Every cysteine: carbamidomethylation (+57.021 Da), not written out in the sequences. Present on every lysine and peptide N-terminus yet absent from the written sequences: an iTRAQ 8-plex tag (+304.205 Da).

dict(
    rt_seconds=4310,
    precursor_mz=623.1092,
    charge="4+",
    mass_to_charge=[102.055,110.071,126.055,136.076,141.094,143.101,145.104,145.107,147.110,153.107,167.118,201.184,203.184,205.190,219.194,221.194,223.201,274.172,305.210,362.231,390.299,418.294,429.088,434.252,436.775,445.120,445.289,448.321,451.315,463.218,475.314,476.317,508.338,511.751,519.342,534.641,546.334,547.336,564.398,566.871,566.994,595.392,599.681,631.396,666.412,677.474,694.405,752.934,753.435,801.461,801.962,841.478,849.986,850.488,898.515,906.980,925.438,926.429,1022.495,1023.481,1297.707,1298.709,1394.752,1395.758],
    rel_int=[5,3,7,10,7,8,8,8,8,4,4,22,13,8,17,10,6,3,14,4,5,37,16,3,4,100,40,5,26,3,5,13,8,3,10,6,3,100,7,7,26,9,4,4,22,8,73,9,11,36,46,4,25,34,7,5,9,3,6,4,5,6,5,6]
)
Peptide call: IEFPPPNEEARLDILK - near certain
PTMs: only the fixed ones; Molecular formula: C100[13C]14H185N27[15N]2O32; Error: -3.0 ppm; Matched intensity: 56%; Bonds covered: 11 of 15; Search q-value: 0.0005; Residues whose order the peaks leave open: N7-E8, A10-D13
Peak assignments:
| m/z | ion |
|---|---|
| 451.32 | y1+ +K |
| 564.40 | y2+ +L |
| 677.47 | y3+ +I |
| 566.87 | y7++ |
| 631.40 | y8++ +E |
| 752.93 | y10++ +NE |
| 801.46 | y11++ +P |
| 534.64 | y11+++ |
| 849.99 | y12++ +P |
| 566.99 | y12+++ |
| 898.52 | y13++ +P |
| 418.29 | b1+ +I |
| 547.34 | b2+ +E |
| 694.41 | b3+ +F |
| 906.98 | b13++ |
| 841.48 | y12-NH3++ |
| 390.30 | a1+ |
| 519.34 | a2+ |
| 666.41 | a3+ |
| 102.06 | E immonium |
| 305.21 | cleaved tag |
| 753.44 | y10++ isotope |
| 801.96 | y11++ isotope |
| 850.49 | y12++ isotope |

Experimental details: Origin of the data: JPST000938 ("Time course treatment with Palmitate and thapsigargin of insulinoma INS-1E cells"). Origin (species): Rattus rattus. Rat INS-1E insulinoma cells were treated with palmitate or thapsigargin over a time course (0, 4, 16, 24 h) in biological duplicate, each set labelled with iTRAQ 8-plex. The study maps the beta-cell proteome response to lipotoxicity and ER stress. Sample details: material: INS-1E insulinoma cells; strain: INS-1E. Peptides were produced with trypsin as the protease. Fragment spectra were generated by HCD and measured on LTQ Orbitrap Velos.